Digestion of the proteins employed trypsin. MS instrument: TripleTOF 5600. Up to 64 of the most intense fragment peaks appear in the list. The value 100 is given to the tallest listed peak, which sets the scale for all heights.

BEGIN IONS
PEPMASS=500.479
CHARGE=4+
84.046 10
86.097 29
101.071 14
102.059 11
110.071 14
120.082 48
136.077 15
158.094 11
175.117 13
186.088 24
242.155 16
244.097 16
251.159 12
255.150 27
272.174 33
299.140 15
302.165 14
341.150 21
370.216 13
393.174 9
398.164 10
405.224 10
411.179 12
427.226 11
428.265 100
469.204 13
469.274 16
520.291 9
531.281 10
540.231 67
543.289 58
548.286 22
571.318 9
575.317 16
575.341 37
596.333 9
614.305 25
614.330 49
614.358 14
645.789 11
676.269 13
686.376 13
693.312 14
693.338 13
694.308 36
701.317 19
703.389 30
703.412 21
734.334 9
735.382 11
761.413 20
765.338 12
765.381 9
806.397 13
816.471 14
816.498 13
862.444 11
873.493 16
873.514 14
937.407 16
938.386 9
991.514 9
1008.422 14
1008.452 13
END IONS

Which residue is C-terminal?
Arginine (R)

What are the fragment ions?
m/z 175.117: y(1) +R
m/z 272.174: y(2) +P
m/z 428.265: y(4) +GV
m/z 543.289: y(5) +D
m/z 614.330: y(6) +A
m/z 761.413: y(7) +F
m/z 862.444: y(8) +T
m/z 411.179: b(3) +HLC(+57.02)
m/z 540.231: b(4) +E
m/z 694.308: b(6) +PG
m/z 765.338: b(7) +A
m/z 937.407: b(9) +DG
m/z 469.204: b(9)(2+)
m/z 1008.422: b(10) +A
m/z 158.094: y(1)-NH3
m/z 255.150: y(2)-NH3
m/z 393.174: b(3)-H2O
m/z 341.150: internal PGAD
m/z 84.046: imm E-H2O
m/z 86.097: imm L/I
m/z 110.071: imm H
m/z 120.082: imm F

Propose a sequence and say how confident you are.
  HLC(+57.02)EPGADGAETFADGVPR	firm

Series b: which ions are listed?
b3, b4, b6, b7, b9 and b10.

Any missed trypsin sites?
Missed sites: 0.

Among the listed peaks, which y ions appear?
y1, y2, y4, y5, y6, y7 and y8.